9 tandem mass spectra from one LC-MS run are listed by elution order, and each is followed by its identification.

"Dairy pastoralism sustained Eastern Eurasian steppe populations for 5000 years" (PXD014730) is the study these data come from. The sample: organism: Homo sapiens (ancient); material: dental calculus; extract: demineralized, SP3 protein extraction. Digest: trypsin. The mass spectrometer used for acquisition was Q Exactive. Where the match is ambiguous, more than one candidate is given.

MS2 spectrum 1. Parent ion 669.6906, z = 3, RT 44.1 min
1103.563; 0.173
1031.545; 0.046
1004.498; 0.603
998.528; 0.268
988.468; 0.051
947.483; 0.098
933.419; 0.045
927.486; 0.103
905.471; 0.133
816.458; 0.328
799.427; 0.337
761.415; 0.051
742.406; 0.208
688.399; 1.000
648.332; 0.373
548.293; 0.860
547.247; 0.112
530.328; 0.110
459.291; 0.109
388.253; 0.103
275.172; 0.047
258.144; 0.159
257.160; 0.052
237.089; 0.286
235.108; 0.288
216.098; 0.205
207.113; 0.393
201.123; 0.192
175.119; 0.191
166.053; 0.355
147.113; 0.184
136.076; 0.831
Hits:
- ISQKGLDYASQQGTAALQK, 99%
Marked peaks:
ion	m/z
imm Y	136.076
y1	147.113
b2	201.123
int YA-CO	207.113
int SQ	216.098
int YA	235.108
y2-H2O	257.160
y2-NH3	258.144
y2	275.172
y3	388.253
y4	459.291
y5	530.328
y7	688.399
b7	742.406
y8-NH3	799.427
y8	816.458
b8	905.471
y9-NH3	927.486
y18^2	947.483
y10	1031.545

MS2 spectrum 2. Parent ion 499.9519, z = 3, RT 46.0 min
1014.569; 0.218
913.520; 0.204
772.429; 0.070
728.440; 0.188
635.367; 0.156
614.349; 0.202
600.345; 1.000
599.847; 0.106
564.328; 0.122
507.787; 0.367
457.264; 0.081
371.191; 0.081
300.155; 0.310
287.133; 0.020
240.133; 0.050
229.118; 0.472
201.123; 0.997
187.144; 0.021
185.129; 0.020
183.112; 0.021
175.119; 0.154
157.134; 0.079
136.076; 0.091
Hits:
- DLAAITGQKPQVTR, 99%
Marked peaks:
ion	m/z
int LA-CO	157.134
y1	175.119
int LA	185.129
a2	201.123
b2	229.118
int TGQ	287.133
b3	300.155
b4	371.191
y8^2	457.264
y9^2	507.787
y10^2	564.328
y11^2	599.847
y5	600.345
y12^2	635.367
y6	728.440
y8	913.520
y9	1014.569

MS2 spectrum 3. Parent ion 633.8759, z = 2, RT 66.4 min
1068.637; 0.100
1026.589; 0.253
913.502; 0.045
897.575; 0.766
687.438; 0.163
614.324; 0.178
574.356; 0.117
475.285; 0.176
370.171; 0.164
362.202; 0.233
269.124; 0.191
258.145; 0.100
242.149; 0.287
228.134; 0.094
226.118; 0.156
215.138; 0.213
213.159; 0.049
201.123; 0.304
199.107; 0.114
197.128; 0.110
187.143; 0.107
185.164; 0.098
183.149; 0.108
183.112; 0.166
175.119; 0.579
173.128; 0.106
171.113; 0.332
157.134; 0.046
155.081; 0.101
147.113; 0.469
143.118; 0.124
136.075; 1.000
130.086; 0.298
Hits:
- TPGNPLLVISQK, 99%
Marked peaks:
ion	m/z
y1-NH3	130.086
y1	147.113
int PG	155.081
a2	171.113
int IS-CO	173.128
int IS-H2O	183.112
int LV-CO	185.164
b2	199.107
int IS	201.123
int LV	213.159
a3	228.134
y2-NH3	258.145
int PGN	269.124
y3	362.202
b4	370.171
y4	475.285
y5	574.356
y6	687.438
y8	897.575
y10	1068.637

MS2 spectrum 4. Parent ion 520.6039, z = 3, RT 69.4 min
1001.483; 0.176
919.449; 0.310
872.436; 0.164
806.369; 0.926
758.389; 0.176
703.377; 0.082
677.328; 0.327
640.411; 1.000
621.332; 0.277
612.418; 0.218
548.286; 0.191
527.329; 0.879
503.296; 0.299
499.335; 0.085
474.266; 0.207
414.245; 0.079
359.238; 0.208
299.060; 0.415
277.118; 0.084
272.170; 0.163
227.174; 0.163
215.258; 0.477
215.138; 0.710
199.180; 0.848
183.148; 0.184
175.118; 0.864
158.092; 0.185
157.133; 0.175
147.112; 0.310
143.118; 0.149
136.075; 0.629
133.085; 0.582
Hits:
- LLNAFENHFDIAR, 99%
Marked peaks:
ion	m/z
y1-NH3	158.092
y1	175.118
a2	199.180
b2	227.174
y3	359.238
y4	474.266
y5	621.332
y6	758.389
y7	872.436
y8	1001.483

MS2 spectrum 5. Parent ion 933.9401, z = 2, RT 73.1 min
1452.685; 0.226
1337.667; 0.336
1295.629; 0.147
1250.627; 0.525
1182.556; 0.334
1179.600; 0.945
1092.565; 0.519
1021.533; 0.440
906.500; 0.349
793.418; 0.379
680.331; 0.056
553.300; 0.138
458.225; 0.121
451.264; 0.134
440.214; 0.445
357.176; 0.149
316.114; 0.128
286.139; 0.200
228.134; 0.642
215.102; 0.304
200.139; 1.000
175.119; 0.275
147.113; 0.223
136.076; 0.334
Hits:
- VDAEDSASADILNDYIR, 99%
Marked peaks:
ion	m/z
imm Y	136.076
y1	175.119
int LN-CO	200.139
b2	215.102
int LN	228.134
b3	286.139
int DAE	316.114
y3	451.264
y5	680.331
y6	793.418
y7	906.500
y8	1021.533
y9	1092.565
y10	1179.600
y11	1250.627
y12	1337.667
y13	1452.685

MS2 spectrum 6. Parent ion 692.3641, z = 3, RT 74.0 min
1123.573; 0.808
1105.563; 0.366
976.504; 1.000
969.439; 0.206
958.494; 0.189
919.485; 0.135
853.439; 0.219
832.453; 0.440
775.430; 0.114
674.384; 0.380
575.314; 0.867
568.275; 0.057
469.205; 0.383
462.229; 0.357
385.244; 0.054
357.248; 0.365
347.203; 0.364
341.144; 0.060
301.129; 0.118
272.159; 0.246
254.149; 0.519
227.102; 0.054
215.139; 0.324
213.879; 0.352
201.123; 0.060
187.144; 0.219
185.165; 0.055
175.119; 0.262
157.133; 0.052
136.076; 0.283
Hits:
- ITGLPENQVFGSGTVLDTAR, 99%
Marked peaks:
ion	m/z
y1	175.119
a2	187.144
int TV	201.123
b2	215.139
int PE	227.102
b3-H2O	254.149
b3	272.159
int PEN	341.144
y3	347.203
a4	357.248
b4	385.244
y4	462.229
int PENQ	469.205
int PENQV	568.275
y5	575.314
y6	674.384
y7	775.430
y8	832.453
b8	853.439
y9	919.485
y10-H2O	958.494
y10	976.504
y11-H2O	1105.563
y11	1123.573

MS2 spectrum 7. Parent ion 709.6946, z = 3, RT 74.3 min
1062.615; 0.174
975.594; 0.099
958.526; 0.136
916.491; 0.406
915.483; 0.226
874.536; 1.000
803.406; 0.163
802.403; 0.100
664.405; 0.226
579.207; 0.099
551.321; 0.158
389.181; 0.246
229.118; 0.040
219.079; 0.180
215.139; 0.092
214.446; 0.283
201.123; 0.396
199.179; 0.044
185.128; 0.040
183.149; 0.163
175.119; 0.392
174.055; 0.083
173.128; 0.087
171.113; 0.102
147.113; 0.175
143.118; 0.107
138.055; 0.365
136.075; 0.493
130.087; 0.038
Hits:
- AM[Oxidation]ASDSISSAQSTPIIGTFVK, 90%
Marked peaks:
ion	m/z
y1-NH3	130.087
y1	147.113
b2	219.079
y5	551.321
b6	579.207
y6	664.405
y8	874.536
y9	975.594
y10	1062.615

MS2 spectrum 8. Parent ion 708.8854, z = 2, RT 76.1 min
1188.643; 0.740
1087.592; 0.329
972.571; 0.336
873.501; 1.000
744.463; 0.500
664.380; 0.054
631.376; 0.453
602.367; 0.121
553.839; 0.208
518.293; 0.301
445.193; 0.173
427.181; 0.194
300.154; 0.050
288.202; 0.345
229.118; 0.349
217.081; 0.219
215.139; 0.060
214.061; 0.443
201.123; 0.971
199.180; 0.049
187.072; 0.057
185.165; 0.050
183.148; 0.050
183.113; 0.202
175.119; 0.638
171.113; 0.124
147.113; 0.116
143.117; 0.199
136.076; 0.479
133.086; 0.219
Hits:
- EVTDVELLTEIR, 99%
Marked peaks:
ion	m/z
y1	175.119
a2	201.123
int LT	215.139
int TD	217.081
b2	229.118
y2	288.202
b4-H2O	427.181
b4	445.193
y4	518.293
y5	631.376
y6	744.463
y7	873.501
y8	972.571
y9	1087.592
y10	1188.643

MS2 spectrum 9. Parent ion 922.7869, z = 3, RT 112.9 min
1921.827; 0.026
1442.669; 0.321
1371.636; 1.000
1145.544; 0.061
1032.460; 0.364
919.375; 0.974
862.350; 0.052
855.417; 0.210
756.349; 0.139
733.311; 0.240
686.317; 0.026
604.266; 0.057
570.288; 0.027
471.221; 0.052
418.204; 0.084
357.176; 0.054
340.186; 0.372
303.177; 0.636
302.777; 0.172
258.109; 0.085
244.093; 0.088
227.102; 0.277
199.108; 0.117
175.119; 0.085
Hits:
- GVQDAVDAVVEQIAPELIGEEADDQR, 99%
Marked peaks:
ion	m/z
y1	175.119
int PE-CO	199.108
int PE	227.102
int QD	244.093
int EQ	258.109
y2	303.177
int PEL	340.186
int VEQ	357.176
y3	418.204
b5	471.221
b6	570.288
y5	604.266
y12^2	686.317
y6	733.311
b8	756.349
b9	855.417
y7	862.350
y8	919.375
y9	1032.460
y10	1145.544
y12	1371.636
y13	1442.669